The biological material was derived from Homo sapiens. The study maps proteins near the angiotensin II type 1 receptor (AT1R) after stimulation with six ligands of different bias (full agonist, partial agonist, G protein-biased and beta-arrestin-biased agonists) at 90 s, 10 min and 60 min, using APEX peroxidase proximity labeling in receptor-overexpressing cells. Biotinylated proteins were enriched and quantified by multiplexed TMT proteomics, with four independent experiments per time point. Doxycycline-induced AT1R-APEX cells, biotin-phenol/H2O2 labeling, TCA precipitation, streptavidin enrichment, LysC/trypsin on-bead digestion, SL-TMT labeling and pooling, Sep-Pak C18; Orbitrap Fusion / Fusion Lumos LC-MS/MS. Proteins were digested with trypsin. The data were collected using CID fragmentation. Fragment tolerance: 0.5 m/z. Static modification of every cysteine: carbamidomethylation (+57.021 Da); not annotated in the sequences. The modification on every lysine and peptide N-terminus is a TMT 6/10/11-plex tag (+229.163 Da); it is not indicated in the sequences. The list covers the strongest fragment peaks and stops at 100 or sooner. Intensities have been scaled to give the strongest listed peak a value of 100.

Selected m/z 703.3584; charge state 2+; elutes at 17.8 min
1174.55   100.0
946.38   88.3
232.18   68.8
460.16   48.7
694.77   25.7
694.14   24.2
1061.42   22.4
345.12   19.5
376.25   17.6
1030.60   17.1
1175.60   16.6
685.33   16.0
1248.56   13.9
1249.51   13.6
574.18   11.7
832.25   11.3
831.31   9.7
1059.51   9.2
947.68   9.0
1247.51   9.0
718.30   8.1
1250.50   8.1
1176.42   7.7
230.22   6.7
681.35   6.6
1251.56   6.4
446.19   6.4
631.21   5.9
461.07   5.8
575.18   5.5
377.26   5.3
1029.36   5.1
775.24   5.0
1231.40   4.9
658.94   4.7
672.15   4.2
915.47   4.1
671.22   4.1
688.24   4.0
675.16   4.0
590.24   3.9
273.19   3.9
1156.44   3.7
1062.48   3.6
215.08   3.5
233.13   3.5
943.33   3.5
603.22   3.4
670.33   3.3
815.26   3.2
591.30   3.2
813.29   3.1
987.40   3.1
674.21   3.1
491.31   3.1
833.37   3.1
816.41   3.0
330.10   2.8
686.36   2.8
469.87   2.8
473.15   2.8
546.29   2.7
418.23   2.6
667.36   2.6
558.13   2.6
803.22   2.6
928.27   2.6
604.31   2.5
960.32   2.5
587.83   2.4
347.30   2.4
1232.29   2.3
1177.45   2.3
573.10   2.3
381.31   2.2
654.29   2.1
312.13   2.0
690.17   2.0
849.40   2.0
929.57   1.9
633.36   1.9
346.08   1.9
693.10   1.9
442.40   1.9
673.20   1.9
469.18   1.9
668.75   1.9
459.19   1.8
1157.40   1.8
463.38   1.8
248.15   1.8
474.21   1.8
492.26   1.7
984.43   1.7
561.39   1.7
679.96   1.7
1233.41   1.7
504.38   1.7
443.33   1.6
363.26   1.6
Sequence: DTQGSLDLDGR
Certainty: 99%
Other candidates: n/a
Theoretical neutral mass: 1404.7048 Da; Error: -1.8 ppm; Intensity explained: 63%; Bond coverage: 9 of 10; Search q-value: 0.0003; Organism: Homo sapiens; Precursor neutral mass: 1404.702 Da; Order taken from the database: G10-R11
Peak annotations: {"215.08": "y2-NH3", "232.18": "y2", "330.10": "y3-NH3", "345.12": "b1", "418.23": "a2", "446.19": "b2", "460.16": "y4", "461.07": "y4 isotope", "546.29": "a3", "558.13": "y5-NH3", "574.18": "b3", "603.22": "a4", "631.21": "b4", "670.33": "y6-H2O", "671.22": "y6-NH3", "688.24": "y6", "694.14": "p-H2O++", "718.30": "b5", "775.24": "y7", "813.29": "b6-H2O", "815.26": "y8-NH3", "831.31": "b6", "832.25": "y8", "833.37": "y8 isotope", "943.33": "y9-NH3", "946.38": "b7", "960.32": "y9", "1059.51": "b8", "1061.42": "y10", "1062.48": "y10 isotope", "1156.44": "b9-H2O", "1174.55": "b9", "1175.60": "b9 isotope"}